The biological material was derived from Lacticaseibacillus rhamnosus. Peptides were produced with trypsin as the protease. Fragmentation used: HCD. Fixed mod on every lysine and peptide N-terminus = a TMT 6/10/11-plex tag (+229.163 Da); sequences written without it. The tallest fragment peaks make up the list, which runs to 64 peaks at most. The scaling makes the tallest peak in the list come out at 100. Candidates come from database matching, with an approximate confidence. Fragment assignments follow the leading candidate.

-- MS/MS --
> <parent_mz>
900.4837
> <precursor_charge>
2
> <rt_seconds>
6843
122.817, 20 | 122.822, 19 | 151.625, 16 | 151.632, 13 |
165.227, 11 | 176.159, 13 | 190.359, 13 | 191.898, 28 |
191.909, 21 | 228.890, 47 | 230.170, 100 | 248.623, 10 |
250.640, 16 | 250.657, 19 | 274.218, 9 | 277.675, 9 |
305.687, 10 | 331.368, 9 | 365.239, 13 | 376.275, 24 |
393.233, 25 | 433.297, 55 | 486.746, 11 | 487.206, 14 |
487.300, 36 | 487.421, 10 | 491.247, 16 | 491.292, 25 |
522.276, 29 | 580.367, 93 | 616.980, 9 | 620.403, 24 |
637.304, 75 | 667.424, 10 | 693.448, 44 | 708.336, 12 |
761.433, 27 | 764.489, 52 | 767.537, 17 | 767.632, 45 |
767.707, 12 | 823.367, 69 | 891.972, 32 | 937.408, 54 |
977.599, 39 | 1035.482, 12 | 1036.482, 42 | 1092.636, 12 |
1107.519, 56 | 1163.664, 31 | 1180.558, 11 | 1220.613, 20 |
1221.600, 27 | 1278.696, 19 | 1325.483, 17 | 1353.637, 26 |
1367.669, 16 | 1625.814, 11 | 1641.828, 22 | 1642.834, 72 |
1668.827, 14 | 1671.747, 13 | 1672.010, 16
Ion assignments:
376.28  y1 +K
433.30  y2 +G
580.37  y3 +F
693.45  y4 +I
764.49  y5 +A
977.60  y7 +NV
1092.64  y8 +D
1163.66  y9 +A
1278.70  y10 +D
393.23  b1 +Y
522.28  b2 +E
637.30  b3 +D
708.34  b4 +A
823.37  b5 +D
937.41  b6 +N
1036.48  b7 +V
1107.52  b8 +A
1220.61  b9 +I
1367.67  b10 +F
365.24  a1
891.97  prec-NH3(2+)
230.17  cleaved tag
Peptide: YEDADNVAIFGK
Certainty: 0.99
Modified residues: only the fixed ones
Elemental formula: C76[13C]8H128N16[15N]2O25
Calculated mass: 1798.9507 Da
Precursor error: +1.2 ppm
Cleavages seen: 11 of 11
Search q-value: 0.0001
Protein: XRE family transcriptional regulator (E6L36_09310, A0AB74IDC4)
Position in protein: 196-207
Taxon: Lacticaseibacillus rhamnosus
Residues whose order the peaks leave open: none